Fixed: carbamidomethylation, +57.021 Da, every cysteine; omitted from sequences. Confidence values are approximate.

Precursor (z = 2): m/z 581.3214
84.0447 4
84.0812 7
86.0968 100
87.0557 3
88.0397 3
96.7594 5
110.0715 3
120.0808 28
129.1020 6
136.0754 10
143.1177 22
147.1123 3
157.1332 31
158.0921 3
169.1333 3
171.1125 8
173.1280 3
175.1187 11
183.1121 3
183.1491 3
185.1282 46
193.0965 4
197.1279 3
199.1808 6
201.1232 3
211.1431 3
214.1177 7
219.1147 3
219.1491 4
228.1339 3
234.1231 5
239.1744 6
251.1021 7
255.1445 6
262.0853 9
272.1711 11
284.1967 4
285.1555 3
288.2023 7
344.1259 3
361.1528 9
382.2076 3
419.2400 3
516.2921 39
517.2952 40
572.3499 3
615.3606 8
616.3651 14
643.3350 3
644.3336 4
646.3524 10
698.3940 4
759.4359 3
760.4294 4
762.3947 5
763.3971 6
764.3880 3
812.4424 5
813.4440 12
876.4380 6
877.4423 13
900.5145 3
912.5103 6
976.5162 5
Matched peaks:
86.0968 immonium L/I
87.0557 a(1)+
120.0808 immonium F
158.0921 y(1)-NH3+
175.1187 y(1)+
234.1231 a(2)+
284.1967 int. LVA
285.1555 int. VAN
288.2023 y(2)+
572.3499 y(5)+
900.5145 y(8)+
Possible peptides: {"NFTNLVANIR": "fairly confident"}
Elemental formula: C51H84N16O15 | Theoretical neutral mass: 1160.6302 Da | Share of listed intensity explained: 28% | Bond coverage: 4 of 9 | Residues whose order the peaks leave open: N1-F2, T3-L5, V6-N8

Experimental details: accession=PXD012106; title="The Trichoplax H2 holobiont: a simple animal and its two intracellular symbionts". Taxon: Trichoplax sp. H2. Experimental condition: material: whole animals. The peptides come from proteins digested with trypsin. Fragmentation: HCD; instrument: Q Exactive.